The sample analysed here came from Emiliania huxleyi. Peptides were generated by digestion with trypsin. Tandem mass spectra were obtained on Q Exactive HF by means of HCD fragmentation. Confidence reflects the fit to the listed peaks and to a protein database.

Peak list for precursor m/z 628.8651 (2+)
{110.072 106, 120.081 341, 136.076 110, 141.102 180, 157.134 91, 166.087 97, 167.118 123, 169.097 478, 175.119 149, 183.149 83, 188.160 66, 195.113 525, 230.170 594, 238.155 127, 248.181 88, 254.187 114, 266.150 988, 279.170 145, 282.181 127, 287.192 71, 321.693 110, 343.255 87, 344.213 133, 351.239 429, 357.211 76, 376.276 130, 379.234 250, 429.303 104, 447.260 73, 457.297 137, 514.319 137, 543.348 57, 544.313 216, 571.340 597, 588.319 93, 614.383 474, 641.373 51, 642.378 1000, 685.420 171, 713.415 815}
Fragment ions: 166.087 y1 +F; 279.170 y2 +I; 447.260 y4 +PA; 544.313 y5 +P; 287.192 b1 +[+229.1629]-G; 344.213 b2 +G; 457.297 b3 +L; 514.319 b4 +G; 571.340 b5 +G; 642.378 b6 +A; 713.415 b7 +A; 429.303 a3; 543.348 a5; 614.383 a6; 685.420 a7; 266.150 int(APP); 282.181 int(PAI); 379.234 int(PPAI); 120.081 Imm-F; 230.170 tag ion
Assignment: [+229.1629]-GGLGGAAPPAIF
Match confidence: 0.99
Alternative assignments: none
Modifications: a TMT 6/10/11-plex tag on the N-terminus
Chemical formula: C56[13C]4H94N13[15N]O15
Calculated mass: 1255.7128 Da
Intensity explained: 67%
Bonds covered: 10 of 11
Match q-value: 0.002
Precursor neutral mass: 1255.716 Da
Specificity: one end was not made by the enzyme
Order not shown by the fragments: P9-A10